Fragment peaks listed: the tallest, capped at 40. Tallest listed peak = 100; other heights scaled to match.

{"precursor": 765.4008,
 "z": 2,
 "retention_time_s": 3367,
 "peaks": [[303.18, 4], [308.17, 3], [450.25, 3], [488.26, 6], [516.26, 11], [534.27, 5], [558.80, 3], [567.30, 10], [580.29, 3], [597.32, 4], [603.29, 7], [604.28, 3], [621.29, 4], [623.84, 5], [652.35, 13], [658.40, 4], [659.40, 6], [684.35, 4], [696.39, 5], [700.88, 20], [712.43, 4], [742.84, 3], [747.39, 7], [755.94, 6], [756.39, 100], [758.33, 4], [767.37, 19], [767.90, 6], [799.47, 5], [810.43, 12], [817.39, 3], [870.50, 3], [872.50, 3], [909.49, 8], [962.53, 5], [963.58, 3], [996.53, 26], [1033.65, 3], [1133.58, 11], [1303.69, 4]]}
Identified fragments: 303.18 -> y3; 308.17 -> int(GLH); 450.25 -> y4; 516.26 -> b5-H2O; 534.27 -> b5; 567.30 -> y10++; 580.29 -> y5-NH3; 597.32 -> y5; 603.29 -> b6-H2O; 621.29 -> b6; 623.84 -> y11++; 652.35 -> y12++; 696.39 -> y6; 700.88 -> y13++; 756.39 -> prec-H2O++; 810.43 -> y7; 817.39 -> b8-NH3; 909.49 -> y8; 996.53 -> y9; 1133.58 -> y10; 1303.69 -> y12
Candidates, best first:
* EPGLHSVNVFFAGR (confidence 99%)
Modifications: none
Monoisotopic mass: 1528.7787 Da
Mass error: +5.5 ppm
Intensity explained: 73%
Backbone bonds with an ion: 11 of 13
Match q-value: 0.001
Order taken from the database: A12-R14

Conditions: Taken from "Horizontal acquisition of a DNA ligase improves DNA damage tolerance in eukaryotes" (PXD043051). The analysed material came from Adineta vaga. Conditions of this sample: material: whole animal soluble protein extract. Protease for the digest: trypsin. Acquired on timsTOF Pro.